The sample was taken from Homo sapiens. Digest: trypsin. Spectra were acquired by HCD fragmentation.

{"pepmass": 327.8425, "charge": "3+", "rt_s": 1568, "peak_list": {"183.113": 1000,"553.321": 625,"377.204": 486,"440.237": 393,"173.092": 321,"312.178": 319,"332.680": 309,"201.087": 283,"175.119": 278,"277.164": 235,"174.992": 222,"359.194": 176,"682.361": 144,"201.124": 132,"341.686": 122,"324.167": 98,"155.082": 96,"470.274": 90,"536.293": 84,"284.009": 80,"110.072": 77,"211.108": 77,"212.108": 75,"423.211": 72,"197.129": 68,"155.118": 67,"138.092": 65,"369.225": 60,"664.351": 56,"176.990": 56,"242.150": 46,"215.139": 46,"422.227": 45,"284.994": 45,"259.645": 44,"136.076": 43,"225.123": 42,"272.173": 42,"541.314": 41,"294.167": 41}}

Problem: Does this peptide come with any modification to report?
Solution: Nope.

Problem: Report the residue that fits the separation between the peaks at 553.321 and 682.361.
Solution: The spacing comes out at 129.040. That corresponds to glutamate (E), residue mass 129.043.

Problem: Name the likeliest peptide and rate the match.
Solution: EVAELQHR
Est. probability: 99%

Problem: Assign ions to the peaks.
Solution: {"y1": 175.119, "y2": 312.178, "y3": 440.237, "y4": 553.321, "y4^2": 277.164, "y5": 682.361, "y5^2": 341.686, "y6^2": 377.204, "y2-H2O": 294.167, "y3-H2O": 422.227, "y3-NH3": 423.211, "y3-NH3^2": 212.108, "y4-NH3": 536.293, "y5-H2O": 664.351, "y5-H2O^2": 332.680, "b2-H2O": 211.108, "a2": 201.124, "internal AE-CO": 173.092, "internal AE": 201.087, "internal LQ": 242.150, "imm H": 110.072}

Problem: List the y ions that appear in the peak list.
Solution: y1, y2, y3, y4, y5 and y6.

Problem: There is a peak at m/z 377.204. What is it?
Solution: The m/z 377.204 peak is y6^2, meaning the last 6 residues (AELQHR), charge 2+.

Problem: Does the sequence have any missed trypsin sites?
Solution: No, none.

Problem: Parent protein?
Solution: Protein Hook homolog 2 (HOOK2, Q96ED9), residues 272 to 279.